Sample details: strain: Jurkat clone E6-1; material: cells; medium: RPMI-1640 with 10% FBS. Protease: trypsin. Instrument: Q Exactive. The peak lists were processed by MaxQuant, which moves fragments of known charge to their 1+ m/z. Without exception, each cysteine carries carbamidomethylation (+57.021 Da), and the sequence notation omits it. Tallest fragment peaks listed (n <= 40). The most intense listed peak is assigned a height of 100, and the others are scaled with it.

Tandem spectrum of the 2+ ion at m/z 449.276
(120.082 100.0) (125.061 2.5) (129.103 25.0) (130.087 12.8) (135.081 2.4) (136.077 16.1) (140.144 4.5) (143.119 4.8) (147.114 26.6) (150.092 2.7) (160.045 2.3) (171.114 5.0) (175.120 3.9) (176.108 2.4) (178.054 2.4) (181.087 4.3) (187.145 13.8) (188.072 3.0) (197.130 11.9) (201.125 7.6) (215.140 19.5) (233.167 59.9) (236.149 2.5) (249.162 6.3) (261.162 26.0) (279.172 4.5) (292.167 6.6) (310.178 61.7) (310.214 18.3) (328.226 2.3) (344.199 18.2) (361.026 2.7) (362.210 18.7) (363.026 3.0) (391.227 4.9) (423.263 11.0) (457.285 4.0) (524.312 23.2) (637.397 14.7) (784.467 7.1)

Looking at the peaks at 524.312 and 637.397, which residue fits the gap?
The gap is 113.085, which matches leucine or isoleucine (L/I), residue mass 113.084.

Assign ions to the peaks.
- 120.082: imm(F)
- 129.103: y1-H2O
- 130.087: y1-NH3
- 136.077: imm(Y)
- 147.114: y1
- 187.145: internal IT-CO
- 197.130: internal IT-H2O
- 215.140: internal IT
- 233.167: a2
- 261.162: b2
- 292.167: y2-H2O
- 310.178: y2
- 310.214: internal ITI-H2O
- 328.226: internal ITI
- 344.199: internal FIT-H2O
- 362.210: internal FIT
- 423.263: y3
- 457.285: b4-H2O
- 524.312: y4
- 637.397: y5
- 784.467: y6

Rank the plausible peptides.
LFITIYK [0.99]

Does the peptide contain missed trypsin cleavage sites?
Missed sites: 0.

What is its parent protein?
Zinc finger FYVE domain-containing protein 16 (ZFYVE16, Q7Z3T8), residues 1117 to 1123.

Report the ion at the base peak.
The ion imm(F) gives the peak at m/z 120.082; it corresponds to the immonium ion of phenylalanine.

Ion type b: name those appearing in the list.
b2.